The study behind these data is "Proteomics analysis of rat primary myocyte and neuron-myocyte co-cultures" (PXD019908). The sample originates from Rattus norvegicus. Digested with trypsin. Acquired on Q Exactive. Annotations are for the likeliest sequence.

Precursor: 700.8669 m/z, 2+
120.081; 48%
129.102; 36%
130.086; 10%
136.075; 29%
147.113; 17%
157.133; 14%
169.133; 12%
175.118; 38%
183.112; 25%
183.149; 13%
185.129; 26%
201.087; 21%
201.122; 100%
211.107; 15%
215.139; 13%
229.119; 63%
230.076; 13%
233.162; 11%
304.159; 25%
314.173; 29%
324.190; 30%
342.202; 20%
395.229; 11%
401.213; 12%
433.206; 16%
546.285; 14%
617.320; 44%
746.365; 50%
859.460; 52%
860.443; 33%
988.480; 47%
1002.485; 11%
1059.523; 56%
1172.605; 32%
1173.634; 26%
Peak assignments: 175.118 = y1, 304.159 = y2, 433.206 = y3, 546.285 = y4, 617.320 = y5, 746.365 = y6, 859.460 = y7, 988.480 = y8, 1059.523 = y9, 1172.605 = y10, 229.119 = b2, 342.202 = b3, 211.107 = b2-H2O, 324.190 = b3-H2O, 395.229 = b4-H2O, 201.122 = a2, 157.133 = internal LA-CO, 185.129 = internal LA, 201.087 = internal AE
Suggested sequence: EVLAELEALEER
Assignment confidence: almost certain, 99%
Mods: none
Calculated mass: 1399.7195 Da
Mass error: -0.2 ppm
Share of listed intensity explained: 67%
Neutral mass: 1399.719 Da